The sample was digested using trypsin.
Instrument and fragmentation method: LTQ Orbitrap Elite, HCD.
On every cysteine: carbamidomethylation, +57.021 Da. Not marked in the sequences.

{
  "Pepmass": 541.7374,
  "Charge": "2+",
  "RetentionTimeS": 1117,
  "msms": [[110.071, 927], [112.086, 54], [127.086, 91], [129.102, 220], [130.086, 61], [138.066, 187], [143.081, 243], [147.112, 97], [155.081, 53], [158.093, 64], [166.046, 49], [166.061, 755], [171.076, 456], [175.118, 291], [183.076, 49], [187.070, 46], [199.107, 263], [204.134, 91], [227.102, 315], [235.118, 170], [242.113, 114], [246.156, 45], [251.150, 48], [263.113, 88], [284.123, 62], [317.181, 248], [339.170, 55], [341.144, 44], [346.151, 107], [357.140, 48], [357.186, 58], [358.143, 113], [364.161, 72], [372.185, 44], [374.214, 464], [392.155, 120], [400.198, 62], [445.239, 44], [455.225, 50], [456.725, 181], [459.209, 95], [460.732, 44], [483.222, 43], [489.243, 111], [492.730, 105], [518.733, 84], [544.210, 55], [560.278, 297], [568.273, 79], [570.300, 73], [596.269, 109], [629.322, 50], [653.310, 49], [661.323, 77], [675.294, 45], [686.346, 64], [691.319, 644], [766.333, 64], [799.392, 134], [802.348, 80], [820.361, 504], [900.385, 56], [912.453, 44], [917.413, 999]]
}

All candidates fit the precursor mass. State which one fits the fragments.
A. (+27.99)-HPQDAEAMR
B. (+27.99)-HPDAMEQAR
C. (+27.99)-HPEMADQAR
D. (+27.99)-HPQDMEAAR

Answer: C ((+27.99)-HPEMADQAR). Matched ions (b and y): 6 for A, 8 for B, 12 for C and 7 for D.

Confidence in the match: 0.90
Interpreted peaks: 917.41 = y8, 110.07 = imm H, 166.06 = b1, 691.32 = y6, 820.36 = y7, 374.21 = y3, 227.10 = int. PE, 560.28 = y5, 175.12 = y1, 199.11 = int. PE-28, 138.07 = a1, 235.12 = a2, 392.16 = b3, 358.14 = int. PEM, 489.24 = y4, 459.21 = y8^2, 263.11 = b2, 802.35 = y7-18, 364.16 = a3, 158.09 = y1-17, 357.19 = y3-17, 900.39 = y8-17, 544.21 = int. PEMAD, 112.09 = imm R-17, 187.07 = int. AD, 246.16 = y2